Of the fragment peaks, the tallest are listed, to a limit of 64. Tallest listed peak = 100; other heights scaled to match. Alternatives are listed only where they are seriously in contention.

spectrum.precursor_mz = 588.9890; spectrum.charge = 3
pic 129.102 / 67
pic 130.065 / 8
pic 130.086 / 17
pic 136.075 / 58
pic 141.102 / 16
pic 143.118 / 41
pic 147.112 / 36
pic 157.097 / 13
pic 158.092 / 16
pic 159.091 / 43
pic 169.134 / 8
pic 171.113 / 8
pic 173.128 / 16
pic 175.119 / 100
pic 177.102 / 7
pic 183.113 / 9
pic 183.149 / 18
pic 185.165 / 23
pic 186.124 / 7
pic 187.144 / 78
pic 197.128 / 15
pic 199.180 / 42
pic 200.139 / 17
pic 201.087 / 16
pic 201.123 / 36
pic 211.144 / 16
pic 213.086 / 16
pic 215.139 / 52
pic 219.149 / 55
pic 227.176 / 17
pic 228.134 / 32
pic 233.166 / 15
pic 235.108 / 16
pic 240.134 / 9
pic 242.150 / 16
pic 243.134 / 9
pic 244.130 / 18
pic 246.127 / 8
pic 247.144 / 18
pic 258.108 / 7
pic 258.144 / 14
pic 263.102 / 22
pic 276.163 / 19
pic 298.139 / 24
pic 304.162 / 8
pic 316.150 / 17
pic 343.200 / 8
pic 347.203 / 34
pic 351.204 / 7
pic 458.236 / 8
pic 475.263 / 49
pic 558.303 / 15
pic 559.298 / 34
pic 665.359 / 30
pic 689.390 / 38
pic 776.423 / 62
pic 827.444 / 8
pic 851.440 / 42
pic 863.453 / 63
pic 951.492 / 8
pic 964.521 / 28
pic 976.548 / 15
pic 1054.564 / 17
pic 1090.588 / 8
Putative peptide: VFDSLLNLSSTLQATR
Est. probability: 99%
Modified residues: none; Molecular formula: C77H129N21O26; Calculated monoisotopic mass: 1763.9418 Da; Backbone bonds with an ion: 10 of 15; Source protein: Claudin-1 (CLDN1, O95832); Organism: Homo sapiens; Order not fixed by the main ion series: V1-F2, D3-L6, T11-L12
Fragment ions: y1-NH3 158.092 | y1 175.119 | a2 219.149 | b2 247.144 | y2 276.163 | internal DSL-H2O 298.139 | internal DSL 316.150 | y3 347.203 | y4-NH3 458.236 | y4 475.263 | y6 689.390 | y7 776.423 | y8 863.453 | y9 976.548 | y10 1090.588

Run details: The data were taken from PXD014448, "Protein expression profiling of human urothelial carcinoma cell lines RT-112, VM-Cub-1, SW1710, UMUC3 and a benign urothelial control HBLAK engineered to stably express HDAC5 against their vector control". The sample was obtained from Homo sapiens. The sample: strain: SW1710; material: cultured cells; genotype: HDAC5 overexpression (lentiviral); health: urothelial carcinoma; medium: DMEM GlutaMAX with 10% fetal calf serum. The protease used was trypsin. Mass spectrometer Q Exactive, fragmentation HCD.